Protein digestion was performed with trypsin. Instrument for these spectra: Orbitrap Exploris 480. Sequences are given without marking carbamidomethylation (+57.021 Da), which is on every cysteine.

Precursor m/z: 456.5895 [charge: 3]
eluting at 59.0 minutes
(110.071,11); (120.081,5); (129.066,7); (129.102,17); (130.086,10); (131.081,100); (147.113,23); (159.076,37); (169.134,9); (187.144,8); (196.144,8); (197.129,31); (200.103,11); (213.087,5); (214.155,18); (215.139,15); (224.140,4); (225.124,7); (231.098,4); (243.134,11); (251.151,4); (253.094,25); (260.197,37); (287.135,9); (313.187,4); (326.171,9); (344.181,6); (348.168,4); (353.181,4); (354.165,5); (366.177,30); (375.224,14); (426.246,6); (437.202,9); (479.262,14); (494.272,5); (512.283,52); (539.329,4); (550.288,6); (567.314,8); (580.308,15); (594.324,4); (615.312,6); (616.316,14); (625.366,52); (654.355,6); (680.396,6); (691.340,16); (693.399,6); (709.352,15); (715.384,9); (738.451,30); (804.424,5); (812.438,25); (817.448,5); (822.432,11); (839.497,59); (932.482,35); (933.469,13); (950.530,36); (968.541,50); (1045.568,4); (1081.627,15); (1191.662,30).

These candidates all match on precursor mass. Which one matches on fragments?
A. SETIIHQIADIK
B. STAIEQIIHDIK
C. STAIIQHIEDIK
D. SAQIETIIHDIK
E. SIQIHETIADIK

Final answer: D, SAQIETIIHDIK. Number of matched b and y ions: 3 for A, 7 for B, 3 for C, 12 for D and 3 for E.

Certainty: 99%
Peak identities: 147.113: y1+, 260.197: y2+, 375.224: y3+, 512.283: y4+, 625.366: y5+, 313.187: y5++, 738.451: y6+, 839.497: y7+, 968.541: y8+, 1081.627: y9+, 159.076: b2+, 287.135: b3+, 129.102: y1-H2O+, 130.086: y1-NH3+, 494.272: y4-H2O+, 950.530: y8-H2O+, 1191.662: y10-H2O+, 131.081: a2+, 187.144: internal-TI-CO, 197.129: internal-TI-H2O, 200.103: internal-AQ, 213.087: internal-ET-H2O, 215.139: internal-TI, 225.124: internal-IE-H2O, 231.098: internal-ET, 243.134: internal-IE, 251.151: internal-IH, 253.094: internal-HD, 326.171: internal-IET-H2O, 344.181: internal-IET, 366.177: internal-IHD, 479.262: internal-IIHD, 110.071: Imm-H